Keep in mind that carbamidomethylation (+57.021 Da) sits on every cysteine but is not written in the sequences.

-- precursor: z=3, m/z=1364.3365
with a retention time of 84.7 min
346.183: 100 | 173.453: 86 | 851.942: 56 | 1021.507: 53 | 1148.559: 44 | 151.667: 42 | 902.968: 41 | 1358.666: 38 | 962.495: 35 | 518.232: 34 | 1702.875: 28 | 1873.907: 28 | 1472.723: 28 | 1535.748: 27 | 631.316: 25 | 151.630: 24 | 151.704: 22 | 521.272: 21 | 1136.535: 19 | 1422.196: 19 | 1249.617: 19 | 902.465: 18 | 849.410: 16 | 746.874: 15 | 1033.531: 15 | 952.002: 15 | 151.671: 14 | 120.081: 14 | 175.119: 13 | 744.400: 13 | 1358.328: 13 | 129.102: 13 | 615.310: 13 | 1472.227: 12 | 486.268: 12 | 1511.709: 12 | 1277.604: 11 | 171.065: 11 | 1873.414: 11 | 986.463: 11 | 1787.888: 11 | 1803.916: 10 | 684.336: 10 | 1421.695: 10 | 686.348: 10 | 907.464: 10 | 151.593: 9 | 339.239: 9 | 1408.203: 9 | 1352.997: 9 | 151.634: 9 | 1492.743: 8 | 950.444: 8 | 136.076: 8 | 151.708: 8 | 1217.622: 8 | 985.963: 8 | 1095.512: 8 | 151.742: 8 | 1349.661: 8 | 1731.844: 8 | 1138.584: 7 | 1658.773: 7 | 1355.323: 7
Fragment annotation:
* 175.119 = y1 +R
* 346.183 = y3 +GN
* 518.232 = y5 +GD
* 631.316 = y6 +I
* 744.400 = y7 +I
* 907.464 = y8 +Y
* 1021.507 = y9 +N
* 1136.535 = y10 +D
* 1249.617 = y11 +I
* 1492.743 = y13 +KD
* 746.874 = y13 2+
* 1702.875 = y15 +PI
* 851.942 = y15 2+
* 1803.916 = y16 +T
* 902.465 = y16 2+
* 952.002 = y17 2+ +V
* 1472.227 = y27 2+
* 486.268 = b4
* 615.310 = b5 +E
* 686.348 = b6 +A
* 849.410 = b7 +Y
* 962.495 = b8 +I
* 1033.531 = b9 +A
* 1148.559 = b10 +D
* 1277.604 = b11 +E
* 1511.709 = b13 +SF
* 1658.773 = b14 +F
* 1421.695 = b26 2+
* 1535.748 = b28 2+ +ID
* 1873.414 = b34 2+
* 950.444 = b17-H2O 2+
* 985.963 = b18-H2O 2+
* 1358.328 = precursor-H2O 3+
* 1358.666 = precursor-NH3 3+
* 339.239 = internal PIK
* 120.081 = imm. F
* 136.076 = imm. Y
* 986.463 = b18-H2O 2+ isotope
* 1422.196 = b26 2+ isotope
* 1472.723 = y27 2+ isotope
* 1873.907 = b34 2+ isotope
Possible peptides:
- ITRDEAYIADESFFTGTAAEVTPIKDIDNYIIGDGNR, probability 99%
Modified residues: none; Chemical formula: C180H276N46O63; Matched intensity: 69%; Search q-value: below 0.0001; Taxon: Sulfurospirillum multivorans; Precursor neutral mass: 4089.988 Da

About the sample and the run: Species in the dataset: Sulfurospirillum multivorans and Sulfurospirillum cavolei NBRC 109482. Conditions of this sample: material: cells; extract: crude extract, short SDS gel cleanup. Digestion protease: trypsin. The instrument in this experiment was Orbitrap Fusion; ions were fragmented by HCD.